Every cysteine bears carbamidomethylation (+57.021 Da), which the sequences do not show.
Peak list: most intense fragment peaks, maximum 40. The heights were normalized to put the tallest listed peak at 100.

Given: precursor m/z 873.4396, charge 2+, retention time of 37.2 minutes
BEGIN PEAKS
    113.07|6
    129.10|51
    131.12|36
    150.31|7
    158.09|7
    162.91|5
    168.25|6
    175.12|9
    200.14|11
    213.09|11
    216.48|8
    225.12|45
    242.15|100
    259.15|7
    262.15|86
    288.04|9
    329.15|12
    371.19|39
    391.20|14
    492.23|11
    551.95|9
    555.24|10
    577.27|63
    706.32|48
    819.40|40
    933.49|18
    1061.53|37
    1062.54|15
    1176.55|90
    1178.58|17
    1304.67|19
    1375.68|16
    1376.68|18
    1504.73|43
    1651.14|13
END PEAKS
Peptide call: LQQ[+0.9840]AKDEILEWESR
Match confidence: very high
Formula: C76H120N20O27
Error: +0.8 ppm
Source protein: Sorting nexin-1 (SNX1, Q13596)
Protein positions: 446-459
Organism: Homo sapiens
Order not fixed by the main ion series: L1-Q2, A4-K5, E7-I8
Labelled peaks:
175.12,y1
262.15,y2
391.20,y3
577.27,y4
706.32,y5
819.40,y6
1061.53,y8
1176.55,y9
1375.68,y11
1504.73,y12
242.15,b2
371.19,b3
158.09,y1-NH3
225.12,b2-NH3
200.14,internal-AK
329.15,internal-QQ[+0.9840]A
1376.68,y11 iso1

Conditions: Sample from Homo sapiens. Protein cleavage by trypsin. Fragmented by HCD.